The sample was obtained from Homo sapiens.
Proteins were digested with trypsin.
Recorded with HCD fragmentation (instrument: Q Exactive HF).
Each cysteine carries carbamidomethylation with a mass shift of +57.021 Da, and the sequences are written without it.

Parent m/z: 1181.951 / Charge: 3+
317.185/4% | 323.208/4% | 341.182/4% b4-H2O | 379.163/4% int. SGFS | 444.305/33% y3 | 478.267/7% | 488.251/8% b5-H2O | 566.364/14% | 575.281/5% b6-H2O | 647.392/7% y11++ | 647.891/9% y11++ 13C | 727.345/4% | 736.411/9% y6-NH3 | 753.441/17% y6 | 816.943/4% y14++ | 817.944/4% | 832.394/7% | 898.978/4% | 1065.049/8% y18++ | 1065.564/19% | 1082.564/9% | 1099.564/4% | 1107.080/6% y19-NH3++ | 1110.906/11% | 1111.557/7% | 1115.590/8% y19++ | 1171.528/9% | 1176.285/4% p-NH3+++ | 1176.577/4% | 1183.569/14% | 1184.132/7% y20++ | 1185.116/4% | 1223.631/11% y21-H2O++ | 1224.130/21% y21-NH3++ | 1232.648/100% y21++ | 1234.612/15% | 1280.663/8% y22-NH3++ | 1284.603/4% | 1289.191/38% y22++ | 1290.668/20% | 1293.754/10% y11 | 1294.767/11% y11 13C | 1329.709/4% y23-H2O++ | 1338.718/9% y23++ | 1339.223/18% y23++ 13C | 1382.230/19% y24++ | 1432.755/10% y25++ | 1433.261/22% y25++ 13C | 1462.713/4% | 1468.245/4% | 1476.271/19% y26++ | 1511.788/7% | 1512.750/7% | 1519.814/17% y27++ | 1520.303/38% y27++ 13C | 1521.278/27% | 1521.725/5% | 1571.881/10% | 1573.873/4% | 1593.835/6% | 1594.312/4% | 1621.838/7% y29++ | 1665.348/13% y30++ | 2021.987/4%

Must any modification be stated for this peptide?
None.

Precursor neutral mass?
First m/z − 1.00728, then × 3: 3542.831 Da.

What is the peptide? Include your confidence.
TLSGFSSTSVLPHTGYIYHSDIVQSLPPDLRR (confidence 99%)

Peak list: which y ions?
y3, y6, y11, y14, y18, y19, y20, y21, y22, y23, y24, y25, y26, y27, y29 and y30.